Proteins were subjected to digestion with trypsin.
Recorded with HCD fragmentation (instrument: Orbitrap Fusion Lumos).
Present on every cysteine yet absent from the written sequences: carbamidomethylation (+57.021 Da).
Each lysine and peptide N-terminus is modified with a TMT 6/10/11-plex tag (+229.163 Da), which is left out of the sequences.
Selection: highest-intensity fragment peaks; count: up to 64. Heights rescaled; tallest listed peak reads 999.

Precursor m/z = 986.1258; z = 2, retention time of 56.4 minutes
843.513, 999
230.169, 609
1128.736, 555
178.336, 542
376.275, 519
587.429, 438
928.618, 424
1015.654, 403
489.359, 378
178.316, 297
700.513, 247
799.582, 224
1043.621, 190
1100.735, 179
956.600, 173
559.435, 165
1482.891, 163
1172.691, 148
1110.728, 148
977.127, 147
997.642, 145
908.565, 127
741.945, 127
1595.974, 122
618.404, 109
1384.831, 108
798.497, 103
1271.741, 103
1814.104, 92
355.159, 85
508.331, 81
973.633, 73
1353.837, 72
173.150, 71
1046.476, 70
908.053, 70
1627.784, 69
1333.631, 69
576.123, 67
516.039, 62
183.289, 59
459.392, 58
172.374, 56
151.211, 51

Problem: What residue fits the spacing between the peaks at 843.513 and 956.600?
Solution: That is a gap of 113.087, so it matches leucine or isoleucine (L/I) (residue mass 113.084).

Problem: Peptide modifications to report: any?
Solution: No, there is none to report.

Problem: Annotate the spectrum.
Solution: 376.275 = y(1) +K; 489.359 = y(2) +I; 618.404 = y(3) +E; 843.513 = y(5) +PQ; 956.600 = y(6) +L; 1043.621 = y(7) +S; 1271.741 = y(9) +VE; 1384.831 = y(10) +L; 587.429 = b(1) +K; 700.513 = b(2) +L; 799.582 = b(3) +V; 928.618 = b(4) +E; 1015.654 = b(5) +S; 508.331 = b(5)^2; 1128.736 = b(6) +L; 1353.837 = b(8) +PQ; 1482.891 = b(9) +E; 741.945 = b(9)^2; 1595.974 = b(10) +I; 798.497 = b(10)^2; 997.642 = b(5)-18; 1110.728 = b(6)-18; 559.435 = a(1); 977.127 = prec-18^2; 355.159 = PQE internal; 230.169 = intact tag

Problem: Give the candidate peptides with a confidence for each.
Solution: KLVESLPQEIK
Estimated confidence: almost certain, 99%